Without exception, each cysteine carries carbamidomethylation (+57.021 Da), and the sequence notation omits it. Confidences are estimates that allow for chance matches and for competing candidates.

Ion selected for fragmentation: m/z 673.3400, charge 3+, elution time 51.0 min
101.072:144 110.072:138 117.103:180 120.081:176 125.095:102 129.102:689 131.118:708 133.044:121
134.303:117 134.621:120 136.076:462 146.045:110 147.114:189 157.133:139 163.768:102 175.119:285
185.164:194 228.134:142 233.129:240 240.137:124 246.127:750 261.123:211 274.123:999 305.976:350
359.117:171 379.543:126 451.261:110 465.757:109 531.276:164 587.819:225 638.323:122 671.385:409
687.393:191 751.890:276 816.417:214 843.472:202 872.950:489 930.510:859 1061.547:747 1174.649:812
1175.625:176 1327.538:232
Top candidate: ICLEDNVLMSGVKNNVGR
Conf.: highly likely, 90%
Elemental formula: C83H144N26O28S2
Calculated mass: 2017.0085 Da
Precursor error: -5.1 ppm
Bonds covered: 9 of 17
Protein match: Protein FAM3C (FAM3C, Q92520)
Species: Homo sapiens
Observed mass: 2016.998 Da
Ion assignments: 133.044 -> imm C(cam); 175.119 -> y1; 246.127 -> a2; 274.123 -> b2; 359.117 -> int EDN; 465.757 -> y9(2+); 531.276 -> y10(2+); 587.819 -> y11(2+); 687.393 -> y6; 751.890 -> y14(2+); 816.417 -> y15(2+); 843.472 -> y8; 872.950 -> y16(2+); 930.510 -> y9; 1061.547 -> y10; 1174.649 -> y11

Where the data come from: The origin of the sample is Homo sapiens. Sample conditions: run type: fraction series; material: kidney cortex biopsy, pooled; fraction: gel slice 19. Digestion was done with trypsin. Instrument = Q Exactive HF.